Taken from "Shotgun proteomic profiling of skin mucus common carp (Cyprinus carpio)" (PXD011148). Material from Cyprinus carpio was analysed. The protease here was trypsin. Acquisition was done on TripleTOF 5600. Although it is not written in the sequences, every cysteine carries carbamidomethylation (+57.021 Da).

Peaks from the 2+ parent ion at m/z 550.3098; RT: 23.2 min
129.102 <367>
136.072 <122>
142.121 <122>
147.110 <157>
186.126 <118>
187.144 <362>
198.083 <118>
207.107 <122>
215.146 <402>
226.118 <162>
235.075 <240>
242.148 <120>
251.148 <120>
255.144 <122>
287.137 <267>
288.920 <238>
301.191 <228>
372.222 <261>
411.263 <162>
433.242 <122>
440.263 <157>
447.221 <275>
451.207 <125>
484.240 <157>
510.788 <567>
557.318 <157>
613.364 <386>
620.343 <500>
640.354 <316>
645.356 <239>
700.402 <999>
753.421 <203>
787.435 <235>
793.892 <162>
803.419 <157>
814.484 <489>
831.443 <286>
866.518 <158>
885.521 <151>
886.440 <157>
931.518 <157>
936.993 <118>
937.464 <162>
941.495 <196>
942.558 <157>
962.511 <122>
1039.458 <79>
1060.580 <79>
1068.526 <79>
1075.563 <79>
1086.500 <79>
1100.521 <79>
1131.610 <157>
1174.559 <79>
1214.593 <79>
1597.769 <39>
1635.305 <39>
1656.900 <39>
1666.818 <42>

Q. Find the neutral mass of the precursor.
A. Neutral mass = 2 × (m/z − 1.00728) = 1098.605 Da.

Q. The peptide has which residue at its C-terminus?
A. Lysine [K].

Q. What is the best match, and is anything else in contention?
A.
1. GTGAISGLAAGPK 0.99

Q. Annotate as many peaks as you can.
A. 700.402 -> y8 | 613.364 -> y7 | 129.102 -> y1-18 | 287.137 -> b4 | 372.222 -> y4 | 301.191 -> y3 | 226.118 -> internal AGP | 866.518 -> y10-18 | 147.110 -> y1 | 242.148 -> internal GAI | 198.083 -> b3-18